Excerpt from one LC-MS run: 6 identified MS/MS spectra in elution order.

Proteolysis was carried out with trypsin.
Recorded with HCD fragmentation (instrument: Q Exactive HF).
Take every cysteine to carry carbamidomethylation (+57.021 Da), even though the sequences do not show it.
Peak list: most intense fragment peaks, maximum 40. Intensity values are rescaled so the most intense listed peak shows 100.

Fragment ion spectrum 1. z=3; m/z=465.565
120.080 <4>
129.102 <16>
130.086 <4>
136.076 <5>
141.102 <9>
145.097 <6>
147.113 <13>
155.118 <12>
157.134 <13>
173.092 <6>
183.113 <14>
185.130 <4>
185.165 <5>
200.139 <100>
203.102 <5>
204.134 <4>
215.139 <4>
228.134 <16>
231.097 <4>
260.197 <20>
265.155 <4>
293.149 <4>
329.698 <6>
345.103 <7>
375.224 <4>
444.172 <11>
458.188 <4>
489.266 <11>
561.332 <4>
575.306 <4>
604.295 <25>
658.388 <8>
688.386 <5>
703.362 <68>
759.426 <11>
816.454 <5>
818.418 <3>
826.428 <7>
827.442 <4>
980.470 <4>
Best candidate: ALTEAEGDFDKAK (fairly high, 90%)
Interpreted peaks: y1 = 147.113; y9 = 980.470; b2 = 185.130; y1-H2O = 129.102; y1-NH3 = 130.086; y2-H2O = 200.139; a2 = 157.134; imm F = 120.080

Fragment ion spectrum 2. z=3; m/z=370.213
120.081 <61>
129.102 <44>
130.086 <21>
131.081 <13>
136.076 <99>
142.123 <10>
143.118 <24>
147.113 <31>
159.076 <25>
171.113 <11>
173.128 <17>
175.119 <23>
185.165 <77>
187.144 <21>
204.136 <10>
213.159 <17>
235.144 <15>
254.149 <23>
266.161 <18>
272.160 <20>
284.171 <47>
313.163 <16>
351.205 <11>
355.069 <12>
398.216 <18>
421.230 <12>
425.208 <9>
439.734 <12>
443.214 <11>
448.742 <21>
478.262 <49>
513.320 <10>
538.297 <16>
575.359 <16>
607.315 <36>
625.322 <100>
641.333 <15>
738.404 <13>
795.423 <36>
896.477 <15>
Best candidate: VLTGLFGHHK (high, 99%)
Interpreted peaks: y1 = 147.113; y2 = 284.171; y3 = 421.230; y5 = 625.322; y5++ = 313.163; y6 = 738.404; y7 = 795.423; y7++ = 398.216; y8 = 896.477; y8++ = 448.742; b2 = 213.159; y1-H2O = 129.102; y1-NH3 = 130.086; y2-H2O = 266.161; y8-H2O++ = 439.734; a2 = 185.165; internal-TG-CO = 131.081; internal-GL-CO = 143.118; internal-TG = 159.076; internal-GL = 171.113; internal-LTG-H2O = 254.149; internal-LTG = 272.160; imm F = 120.081

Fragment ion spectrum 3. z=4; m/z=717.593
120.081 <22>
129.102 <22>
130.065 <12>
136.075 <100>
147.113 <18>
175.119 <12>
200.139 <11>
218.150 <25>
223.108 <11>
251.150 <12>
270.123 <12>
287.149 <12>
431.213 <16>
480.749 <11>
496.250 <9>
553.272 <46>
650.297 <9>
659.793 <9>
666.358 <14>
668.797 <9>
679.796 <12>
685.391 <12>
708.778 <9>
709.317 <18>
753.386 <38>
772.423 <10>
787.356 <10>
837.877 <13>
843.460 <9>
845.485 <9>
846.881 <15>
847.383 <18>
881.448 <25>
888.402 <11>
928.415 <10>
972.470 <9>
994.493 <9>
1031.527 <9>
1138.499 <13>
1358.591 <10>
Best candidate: LHCLQNHM[+15.9949]QASVSTSYLQSLGYSAR (fairly high, 90%)
Interpreted peaks: y1 = 175.119; y4 = 496.250; y5 = 553.272; y6 = 666.358; y7 = 753.386; y8 = 881.448; b2 = 251.150; b11++ = 668.797; b11-H2O++ = 659.793; b15-H2O++ = 846.881; b16-H2O++ = 928.415; imm Y = 136.075; b15-H2O++ isotope = 847.383

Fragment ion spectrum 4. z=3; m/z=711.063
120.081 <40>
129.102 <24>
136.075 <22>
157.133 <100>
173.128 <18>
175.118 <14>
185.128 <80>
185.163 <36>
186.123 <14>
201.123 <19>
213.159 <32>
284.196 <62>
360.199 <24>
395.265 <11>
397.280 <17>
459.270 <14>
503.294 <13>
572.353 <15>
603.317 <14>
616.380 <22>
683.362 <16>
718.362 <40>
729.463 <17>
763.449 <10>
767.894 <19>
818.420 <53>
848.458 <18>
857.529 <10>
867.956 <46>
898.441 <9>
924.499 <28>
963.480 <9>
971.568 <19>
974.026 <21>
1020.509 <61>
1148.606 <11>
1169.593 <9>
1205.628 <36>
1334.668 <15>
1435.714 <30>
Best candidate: AIVIVTVTEGKGDFELVGQR (high, 99%)
Interpreted peaks: y1 = 175.118; y3 = 360.199; y4 = 459.270; y5 = 572.353; y7 = 848.458; y8 = 963.480; y9 = 1020.509; y10 = 1148.606; y11 = 1205.628; y11++ = 603.317; y12 = 1334.668; y13 = 1435.714; y13++ = 718.362; y14++ = 767.894; y15++ = 818.420; y16++ = 867.956; y17++ = 924.499; y18++ = 974.026; b2 = 185.128; b3 = 284.196; b4 = 397.280; a2 = 157.133; internal-VT-CO = 173.128; internal-IV-CO = 185.163; internal-GK = 186.123; internal-VT = 201.123; internal-IV = 213.159; imm F = 120.081

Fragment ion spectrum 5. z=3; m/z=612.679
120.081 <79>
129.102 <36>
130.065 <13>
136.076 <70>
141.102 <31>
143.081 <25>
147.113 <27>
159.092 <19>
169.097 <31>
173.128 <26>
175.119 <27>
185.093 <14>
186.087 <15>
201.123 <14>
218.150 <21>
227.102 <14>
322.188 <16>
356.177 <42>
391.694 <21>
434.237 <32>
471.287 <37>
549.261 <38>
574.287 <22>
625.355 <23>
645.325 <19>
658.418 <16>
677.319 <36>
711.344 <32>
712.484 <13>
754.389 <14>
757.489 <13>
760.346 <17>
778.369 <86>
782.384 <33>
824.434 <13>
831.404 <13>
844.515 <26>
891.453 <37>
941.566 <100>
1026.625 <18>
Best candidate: APEYLAHIPSVVELVAK (high, 99%)
Interpreted peaks: y1 = 147.113; y2 = 218.150; y6 = 658.418; y7 = 757.489; y8 = 844.515; y9 = 941.566; y9++ = 471.287; b2 = 169.097; b5 = 574.287; b6 = 645.325; b7 = 782.384; b7++ = 391.694; y1-H2O = 129.102; y2-NH3 = 201.123; a2 = 141.102; a7 = 754.389; internal-PS = 185.093; internal-PE = 227.102; internal-LAH = 322.188; internal-PSVVEL = 625.355; internal-PEYLAH = 711.344; imm Y = 136.076

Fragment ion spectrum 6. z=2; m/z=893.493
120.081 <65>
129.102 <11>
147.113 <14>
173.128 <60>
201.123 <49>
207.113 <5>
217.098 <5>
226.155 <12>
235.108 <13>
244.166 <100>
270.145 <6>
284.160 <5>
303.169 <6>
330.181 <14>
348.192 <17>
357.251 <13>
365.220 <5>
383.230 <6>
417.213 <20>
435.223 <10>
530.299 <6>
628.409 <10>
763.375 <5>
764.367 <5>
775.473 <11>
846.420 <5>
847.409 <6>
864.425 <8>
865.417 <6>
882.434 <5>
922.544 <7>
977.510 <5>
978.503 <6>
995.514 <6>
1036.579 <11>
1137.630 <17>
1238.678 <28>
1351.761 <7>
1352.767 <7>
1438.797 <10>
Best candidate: SLFSLTTNFFGTLIPK (high, 99%)
Interpreted peaks: y1 = 147.113; y2 = 244.166; y3 = 357.251; y6 = 628.409; y7 = 775.473; y8 = 922.544; y9 = 1036.579; y10 = 1137.630; y11 = 1238.678; y12 = 1351.761; y13 = 1438.797; b2 = 201.123; b3 = 348.192; b4 = 435.223; y1-H2O = 129.102; y2-H2O = 226.155; b3-H2O = 330.181; b4-H2O = 417.213; b5-H2O = 530.299; a2 = 173.128; internal-FS-CO = 207.113; internal-FS-H2O = 217.098; internal-FS = 235.108; imm F = 120.081; y12 isotope = 1352.767